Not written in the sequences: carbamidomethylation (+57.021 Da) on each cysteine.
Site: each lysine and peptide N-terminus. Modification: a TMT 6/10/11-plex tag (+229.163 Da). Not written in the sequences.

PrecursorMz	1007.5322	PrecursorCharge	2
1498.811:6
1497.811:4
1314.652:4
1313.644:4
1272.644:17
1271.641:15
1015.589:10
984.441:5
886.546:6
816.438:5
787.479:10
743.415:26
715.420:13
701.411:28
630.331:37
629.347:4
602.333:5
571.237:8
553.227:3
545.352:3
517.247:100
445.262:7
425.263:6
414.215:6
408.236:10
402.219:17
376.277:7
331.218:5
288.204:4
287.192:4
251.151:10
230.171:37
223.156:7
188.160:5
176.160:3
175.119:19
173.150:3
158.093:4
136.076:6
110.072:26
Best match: GDDLLPAGTEDYIHIR
Confidence in the match: near certain
Competing matches: none found
Modified residues: only the fixed ones
Error: +6.4 ppm
Share of listed intensity explained: 86%
Backbone bonds with an ion: 10 of 15
Order not fixed by the main ion series: P6-E10, Y12-I13
Peak assignments: y1 +R 175.12, y2 +I 288.20, y3 +H 425.26, y5 +YI 701.41, y6 +D 816.44, y11 1271.64, y13 +LL 1497.81, b1 +G 287.19, b2 +D 402.22, b3 +D 517.25, b4 +L 630.33, b5 +L 743.42, b11 1313.64, y1-NH3 158.09, y3-NH3 408.24, a4 602.33, a5 715.42, IH-CO internal 223.16, IH internal 251.15, YIH internal 414.22, PAGTED internal 571.24, imm. H 110.07, imm. Y 136.08, tag ion 230.17, y11 13C 1272.64, b11 13C 1314.65, y13 13C 1498.81

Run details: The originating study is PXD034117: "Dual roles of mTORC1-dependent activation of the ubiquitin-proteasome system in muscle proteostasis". The sample was taken from Mus musculus. The sample: material: skeletal muscle. The proteins had been digested by trypsin. Run on Q Exactive HF.